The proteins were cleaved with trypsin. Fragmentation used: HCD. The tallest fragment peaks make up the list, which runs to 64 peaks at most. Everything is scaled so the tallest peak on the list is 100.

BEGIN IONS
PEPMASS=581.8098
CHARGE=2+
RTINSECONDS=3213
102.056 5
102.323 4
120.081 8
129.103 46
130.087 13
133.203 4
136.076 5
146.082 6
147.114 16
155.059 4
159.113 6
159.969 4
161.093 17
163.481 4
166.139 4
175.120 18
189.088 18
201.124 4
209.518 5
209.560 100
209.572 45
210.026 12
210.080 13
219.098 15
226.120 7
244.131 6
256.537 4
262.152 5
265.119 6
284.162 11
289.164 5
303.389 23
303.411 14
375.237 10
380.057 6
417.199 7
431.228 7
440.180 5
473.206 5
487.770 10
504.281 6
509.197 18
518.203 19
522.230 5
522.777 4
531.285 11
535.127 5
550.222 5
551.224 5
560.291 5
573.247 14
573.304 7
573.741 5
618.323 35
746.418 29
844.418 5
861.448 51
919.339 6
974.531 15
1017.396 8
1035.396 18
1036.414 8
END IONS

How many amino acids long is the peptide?
Its length is 10 residues.

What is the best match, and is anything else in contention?
TSLDKNELSR (99%)

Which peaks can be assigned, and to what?
175.120	y1
262.152	y2
375.237	y3
504.281	y4
618.323	y5
746.418	y6
861.448	y7
431.228	y7 2+
974.531	y8
487.770	y8 2+
531.285	y9 2+
189.088	b2
417.199	b4
844.418	y7-NH3
522.777	y9-NH3 2+
284.162	b3-H2O
161.093	a2
102.056	immonium E

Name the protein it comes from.
AFG3 like matrix AAA peptidase subunit 2, isoform A (Afg3l2, Q8T4G5), residues 516 to 525.

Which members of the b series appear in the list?
b2 and b4.

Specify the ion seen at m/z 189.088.
The signal at m/z 189.088 corresponds to b2, namely the first 2 residues (TS), charge 1+.

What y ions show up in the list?
y1, y2, y3, y4, y5, y6, y7, y8 and y9.